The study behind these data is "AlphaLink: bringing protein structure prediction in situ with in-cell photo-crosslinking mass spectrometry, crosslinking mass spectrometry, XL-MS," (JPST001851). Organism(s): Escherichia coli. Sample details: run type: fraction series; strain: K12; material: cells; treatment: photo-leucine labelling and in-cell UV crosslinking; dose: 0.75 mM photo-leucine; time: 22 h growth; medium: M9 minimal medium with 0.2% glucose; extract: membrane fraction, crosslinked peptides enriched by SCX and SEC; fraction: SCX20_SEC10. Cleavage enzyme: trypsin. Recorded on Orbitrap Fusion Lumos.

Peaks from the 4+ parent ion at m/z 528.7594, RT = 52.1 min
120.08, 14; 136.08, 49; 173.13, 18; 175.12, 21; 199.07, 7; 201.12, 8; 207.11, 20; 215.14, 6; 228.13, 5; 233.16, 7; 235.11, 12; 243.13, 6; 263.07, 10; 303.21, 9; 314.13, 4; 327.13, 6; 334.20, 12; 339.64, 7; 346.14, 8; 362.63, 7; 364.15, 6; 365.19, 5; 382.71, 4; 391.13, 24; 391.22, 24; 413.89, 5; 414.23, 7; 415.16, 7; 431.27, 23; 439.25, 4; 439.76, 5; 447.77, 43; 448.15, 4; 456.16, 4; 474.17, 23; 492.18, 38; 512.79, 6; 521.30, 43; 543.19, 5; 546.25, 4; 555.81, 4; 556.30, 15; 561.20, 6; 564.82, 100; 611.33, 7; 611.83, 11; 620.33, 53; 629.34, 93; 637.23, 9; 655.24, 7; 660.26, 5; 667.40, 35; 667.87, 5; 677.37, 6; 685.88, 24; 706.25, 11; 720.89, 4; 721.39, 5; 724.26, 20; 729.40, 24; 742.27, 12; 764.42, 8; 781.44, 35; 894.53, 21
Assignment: M[Oxidation]DQTYSLESFLNHVQKR
Est. probability: 99%
Mods: oxidation on M1
Formula: C91H142N26O30S
Precursor error: -1.0 ppm
Intensity explained: 88%
Cleavages seen: 14 of 16
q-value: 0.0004
Observed mass: 2111.008 Da
Residues the ladder does not order: M1-D2, H13-V14
Interpreted peaks:
m/z 120.08: immonium F
m/z 136.08: immonium Y
m/z 173.13: SL-CO internal
m/z 175.12: y1
m/z 199.07: b2-CH4SO
m/z 201.12: SL internal
m/z 207.11: SF-CO internal
m/z 215.14: LE-CO internal
m/z 228.13: LN internal
m/z 235.11: SF internal
m/z 243.13: LE internal
m/z 263.07: b2
m/z 303.21: y2
m/z 327.13: b3-CH4SO
m/z 334.20: y5^2+
m/z 346.14: ESF-H2O internal
m/z 364.15: ESF internal
m/z 365.19: LNH internal
m/z 382.71: y6-NH3^2+
m/z 391.13: b3
m/z 391.22: y6^2+
m/z 431.27: y3
m/z 439.25: y7-NH3^2+
m/z 447.77: y7^2+
m/z 474.17: b4-H2O
m/z 492.18: b4
m/z 512.79: y8-NH3^2+
m/z 521.30: y8^2+
m/z 555.81: y9-H2O^2+
m/z 556.30: y9-NH3^2+
m/z 564.82: y9^2+
m/z 620.33: y10-H2O^2+
m/z 629.34: y10^2+
m/z 637.23: b5-H2O
m/z 655.24: b5
m/z 667.40: y5
m/z 685.88: y11^2+
m/z 724.26: b6-H2O
m/z 729.40: y12^2+
m/z 742.27: b6
m/z 764.42: y6-NH3
m/z 781.44: y6
m/z 894.53: y7